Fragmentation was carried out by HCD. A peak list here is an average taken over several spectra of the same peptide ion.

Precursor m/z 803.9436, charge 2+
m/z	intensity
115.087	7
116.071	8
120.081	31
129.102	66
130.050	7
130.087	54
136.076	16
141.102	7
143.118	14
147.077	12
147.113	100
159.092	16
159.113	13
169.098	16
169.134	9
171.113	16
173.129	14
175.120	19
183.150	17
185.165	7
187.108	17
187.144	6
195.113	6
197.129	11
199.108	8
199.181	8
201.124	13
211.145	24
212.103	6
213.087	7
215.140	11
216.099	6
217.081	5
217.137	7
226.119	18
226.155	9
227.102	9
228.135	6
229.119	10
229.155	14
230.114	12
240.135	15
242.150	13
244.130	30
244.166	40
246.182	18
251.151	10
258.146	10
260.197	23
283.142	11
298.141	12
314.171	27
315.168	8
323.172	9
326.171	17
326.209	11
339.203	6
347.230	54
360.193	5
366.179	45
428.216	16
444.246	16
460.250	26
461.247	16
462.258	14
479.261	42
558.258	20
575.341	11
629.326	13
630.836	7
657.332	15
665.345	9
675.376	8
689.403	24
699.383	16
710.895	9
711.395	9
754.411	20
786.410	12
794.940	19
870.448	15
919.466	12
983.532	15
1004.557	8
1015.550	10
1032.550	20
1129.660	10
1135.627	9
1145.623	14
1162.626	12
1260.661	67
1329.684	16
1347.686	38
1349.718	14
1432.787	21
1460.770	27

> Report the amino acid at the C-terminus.
K = lysine.

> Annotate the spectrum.
y1 (147.113); b12 (1260.661); y1-H2O (129.102); y3 (347.230); y1-NH3 (130.087); b13 (1347.686); b14 (1460.770); y2 (260.197); a14 (1432.787); y14++ (754.411); b10 (1032.550); parent-H2O++ (794.940); b2 (187.108); Y immonium (136.076); b2-H2O (169.098); y4-H2O (444.246); b13-H2O (1329.684); b3-H2O (240.135); internal SI-CO (173.129); y4 (462.258); b11 (1145.623); internal SI (201.124); a2 (159.113); b9 (919.466); y5 (575.341); b3 (258.146); y10 (1129.660); internal LD (229.119); y13++ isotope (711.395); y13++ (710.895); b13-H2O++ (665.345); y12++ (675.376); a10 (1004.557); b4 (315.168); b12++ (630.836); internal SAG (216.099)

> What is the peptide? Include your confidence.
1. VSAGYGDRIILDSIK	99%

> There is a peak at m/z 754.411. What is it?
Ion y14++ is the peak at m/z 754.411: the last 14 residues (SAGYGDRIILDSIK), charge 2+.